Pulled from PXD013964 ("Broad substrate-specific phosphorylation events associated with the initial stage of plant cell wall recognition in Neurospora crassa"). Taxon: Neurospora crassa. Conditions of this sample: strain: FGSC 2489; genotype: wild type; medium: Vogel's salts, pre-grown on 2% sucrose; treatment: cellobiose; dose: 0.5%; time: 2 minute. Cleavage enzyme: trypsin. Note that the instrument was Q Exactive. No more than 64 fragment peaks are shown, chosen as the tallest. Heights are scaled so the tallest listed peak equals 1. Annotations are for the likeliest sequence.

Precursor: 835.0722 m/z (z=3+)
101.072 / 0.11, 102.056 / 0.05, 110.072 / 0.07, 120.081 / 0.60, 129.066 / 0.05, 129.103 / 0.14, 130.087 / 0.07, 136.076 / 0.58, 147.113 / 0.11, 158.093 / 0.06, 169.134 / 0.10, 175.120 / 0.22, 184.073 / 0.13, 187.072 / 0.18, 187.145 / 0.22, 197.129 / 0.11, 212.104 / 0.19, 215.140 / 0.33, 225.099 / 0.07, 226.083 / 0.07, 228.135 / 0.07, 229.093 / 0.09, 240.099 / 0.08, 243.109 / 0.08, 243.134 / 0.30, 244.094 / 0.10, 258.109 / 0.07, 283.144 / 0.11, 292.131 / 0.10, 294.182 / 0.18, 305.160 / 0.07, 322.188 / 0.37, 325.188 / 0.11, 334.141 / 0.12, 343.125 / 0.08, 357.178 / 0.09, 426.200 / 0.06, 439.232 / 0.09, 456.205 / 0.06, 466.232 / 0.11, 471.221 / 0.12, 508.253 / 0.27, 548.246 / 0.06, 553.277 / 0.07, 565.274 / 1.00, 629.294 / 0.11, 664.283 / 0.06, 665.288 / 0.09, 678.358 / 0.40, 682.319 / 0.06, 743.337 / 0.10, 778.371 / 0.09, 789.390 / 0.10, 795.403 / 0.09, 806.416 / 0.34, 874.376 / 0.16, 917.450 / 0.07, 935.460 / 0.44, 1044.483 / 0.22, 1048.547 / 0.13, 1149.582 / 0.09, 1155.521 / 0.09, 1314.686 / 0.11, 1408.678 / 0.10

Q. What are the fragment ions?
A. y1 +R (175.120) | y2 +F (322.188) | y4 +GE (508.253) | y5 +G (565.274) | y5^2 (283.144) | y6 +I (678.358) | y7 +Q (806.416) | y8 +E (935.460) | y9 +L (1048.547) | y10 +T (1149.582) | y13 +GSD (1408.678) | b2 +IE (243.134) | b3 +N (357.178) | b4 +N (471.221) | b6 +PN (682.319) | b7 +I (795.403) | y1-NH3 (158.093) | y2-NH3 (305.160) | y5-NH3 (548.246) | y7-NH3 (789.390) | y8-H2O (917.450) | b6-NH3 (665.288) | b7-NH3 (778.371) | a2 (215.140) | GE internal (187.072) | NP internal (212.104) | EN-H2O internal (226.083) | NI internal (228.135) | NN internal (229.093) | EQ-H2O internal (240.099) | EN internal (244.094) | EQ internal (258.109) | PNI internal (325.188) | GEF internal (334.141) | NPNI internal (439.232) | Q immonium (101.072) | E immonium (102.056) | F immonium (120.081)

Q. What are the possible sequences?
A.
- IENNPNINSVGSDTLEQIGGEFR (0.99)

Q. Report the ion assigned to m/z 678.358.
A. m/z 678.358 represents y6, namely the last 6 residues (IGGEFR), charge 1+.

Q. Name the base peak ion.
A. It is y5 at m/z 565.274: the last 5 residues (GGEFR), charge 1+.

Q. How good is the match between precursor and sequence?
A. Theoretical m/z 835.0735; mass error -1.6 ppm.

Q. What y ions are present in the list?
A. y1, y2, y4, y5, y6, y7, y8, y9, y10 and y13.